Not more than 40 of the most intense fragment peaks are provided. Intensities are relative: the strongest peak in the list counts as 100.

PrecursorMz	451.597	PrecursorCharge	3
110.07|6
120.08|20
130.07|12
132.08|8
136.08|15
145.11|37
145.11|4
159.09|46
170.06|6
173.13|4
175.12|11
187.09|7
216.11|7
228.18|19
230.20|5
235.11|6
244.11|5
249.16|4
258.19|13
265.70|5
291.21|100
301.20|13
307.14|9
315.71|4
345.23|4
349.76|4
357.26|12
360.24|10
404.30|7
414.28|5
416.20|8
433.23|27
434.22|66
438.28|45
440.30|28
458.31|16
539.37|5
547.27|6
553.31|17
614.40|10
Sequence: [+144.1021]-LVTVGWDFK[+144.1021]
Probability: 0.99
PTMs: an iTRAQ 4-plex tag on the N-terminus and an iTRAQ 4-plex tag on K9; Elemental formula: C60[13C]6H101N13[15N]2O15; Monoisotopic mass: 1351.7744 Da; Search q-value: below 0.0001; From protein: Guanine nucleotide-exchange factor SEC12 (Preb, Q9WUQ2); Protein positions: 210-218; Taxon: Mus musculus; Residues the ladder does not order: V4-G5
Annotation:
Imm-F	120.08
whole tag	145.11
Imm-W	159.09
GW-CO internal	216.11
a1	230.20
GW internal	244.11
b1	258.19
y1	291.21
b2	357.26
y2	438.28
b3-H2O	440.30
b3	458.31
b4-H2O	539.37
y3	553.31
b5	614.40

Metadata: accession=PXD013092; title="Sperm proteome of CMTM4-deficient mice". In terms of species, the sample is from Mus musculus. The protease used was trypsin. Analysis was carried out on Q Exactive.